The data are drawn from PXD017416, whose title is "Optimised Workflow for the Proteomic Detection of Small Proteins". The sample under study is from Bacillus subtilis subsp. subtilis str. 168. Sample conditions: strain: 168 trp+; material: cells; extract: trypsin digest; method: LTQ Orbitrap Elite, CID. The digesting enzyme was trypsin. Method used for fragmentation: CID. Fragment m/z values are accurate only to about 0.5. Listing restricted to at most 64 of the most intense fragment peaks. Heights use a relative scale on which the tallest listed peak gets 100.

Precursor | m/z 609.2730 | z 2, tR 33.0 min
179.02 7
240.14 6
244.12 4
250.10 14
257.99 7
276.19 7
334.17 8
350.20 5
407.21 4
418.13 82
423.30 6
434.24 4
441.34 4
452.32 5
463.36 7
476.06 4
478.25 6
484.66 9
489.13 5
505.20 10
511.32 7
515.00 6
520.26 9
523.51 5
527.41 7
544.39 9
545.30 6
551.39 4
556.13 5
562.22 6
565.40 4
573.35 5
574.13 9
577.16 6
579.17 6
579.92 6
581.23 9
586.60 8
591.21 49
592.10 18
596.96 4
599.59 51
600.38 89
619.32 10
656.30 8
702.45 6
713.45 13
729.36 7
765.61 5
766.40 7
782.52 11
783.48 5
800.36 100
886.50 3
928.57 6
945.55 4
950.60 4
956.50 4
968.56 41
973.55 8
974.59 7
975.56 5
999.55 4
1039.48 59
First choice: HVNTFGGSPAAC(cam) (0.99)
Modified residues: carbamidomethylation on C12 | Molecular formula: C51H76N16O17S | Theoretical neutral mass: 1216.5295 Da | Precursor error: +1.6 ppm | Share of listed intensity explained: 58% | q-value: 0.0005 | Precursor neutral mass: 1216.531 Da
Assigned peaks: 179.02 (y1); 250.10 (y2); 334.17 (b3-NH3); 418.13 (y4); 434.24 (b4-H2O); 452.32 (b4); 484.66 (b10^2+); 505.20 (y5); 520.26 (b11^2+); 562.22 (y6); 581.23 (b5-H2O); 600.38 (parent-H2O^2+); 619.32 (y7); 656.30 (b6); 713.45 (b7); 766.40 (y8); 800.36 (b8); 968.56 (b10); 1039.48 (b11)